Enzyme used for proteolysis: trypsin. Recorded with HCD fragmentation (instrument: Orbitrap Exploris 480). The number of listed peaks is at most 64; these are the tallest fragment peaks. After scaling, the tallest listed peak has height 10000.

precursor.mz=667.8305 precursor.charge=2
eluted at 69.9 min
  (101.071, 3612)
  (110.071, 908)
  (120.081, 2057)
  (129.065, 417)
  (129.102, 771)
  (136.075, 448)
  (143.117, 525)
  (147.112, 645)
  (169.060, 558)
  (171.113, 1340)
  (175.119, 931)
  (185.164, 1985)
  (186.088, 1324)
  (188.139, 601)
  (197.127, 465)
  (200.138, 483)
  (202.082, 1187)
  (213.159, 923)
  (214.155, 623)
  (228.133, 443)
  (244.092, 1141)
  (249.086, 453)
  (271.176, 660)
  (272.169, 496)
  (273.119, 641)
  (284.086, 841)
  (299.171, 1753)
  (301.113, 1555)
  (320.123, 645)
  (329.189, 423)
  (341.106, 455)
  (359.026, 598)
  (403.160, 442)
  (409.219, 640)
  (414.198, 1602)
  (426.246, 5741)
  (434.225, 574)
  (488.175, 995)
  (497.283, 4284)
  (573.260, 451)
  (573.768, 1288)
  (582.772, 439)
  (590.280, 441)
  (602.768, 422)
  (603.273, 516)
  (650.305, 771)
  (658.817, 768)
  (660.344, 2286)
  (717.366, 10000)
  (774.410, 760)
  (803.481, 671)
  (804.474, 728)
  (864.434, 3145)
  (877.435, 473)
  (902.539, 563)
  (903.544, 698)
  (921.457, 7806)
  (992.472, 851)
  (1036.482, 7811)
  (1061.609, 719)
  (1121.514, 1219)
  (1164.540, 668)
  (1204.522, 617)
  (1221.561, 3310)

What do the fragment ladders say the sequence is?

Given a precursor m/z of 667.8305 and a charge of 2+, the neutral mass equals 1333.646 Da.

In the y series, reading runs from the C-terminus and begins at water plus a proton (19.018):
y1 175.119: +156.101 = R
y2 272.169: +97.050 = P
y3 329.189: +57.020 = G
y4 426.246: +97.057 = P
y5 497.283: +71.037 = A
y6 660.344: +163.061 = Y
y7 717.366: +57.022 = G
y8 864.434: +147.068 = F
y9 921.457: +57.023 = G
y10 1036.482: +115.025 = D
y11 1164.540: +128.058 = Q
y12 1221.561: +57.021 = G
What is left from the last y ion to MH+: 113.09 = L/I

The b ladder begins at 1.007 (a proton) and is read from the N-terminus:
b2 171.113: +170.106 = possibly A + V, or G + L/I
b3 299.171: +128.058 = Q
b4 414.198: +115.027 = D

The matched peptide reads IGQDGFGYAPGPR and has a calculated mass of 1333.641 Da. The steps do not tell L from I, so the letters chosen there are not shown by the ladders.

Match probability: 0.99
Fragment ions: 175.119 y1 | 272.169 y2 | 329.189 y3 | 426.246 y4 | 497.283 y5 | 660.344 y6 | 717.366 y7 | 864.434 y8 | 921.457 y9 | 1036.482 y10 | 1164.540 y11 | 582.772 y11²⁺ | 1221.561 y12 | 171.113 b2 | 299.171 b3 | 414.198 b4 | 409.219 y4-NH3 | 573.768 y11-H2O²⁺ | 602.768 y12-NH3²⁺ | 143.117 a2 | 271.176 a3 | 658.817 p-H2O²⁺ | 186.088 int GQ | 244.092 int QD | 301.113 int GQD | 320.123 int DGF | 101.071 immonium Q | 120.081 immonium F | 136.075 immonium Y | 603.273 y12-NH3²⁺ iso1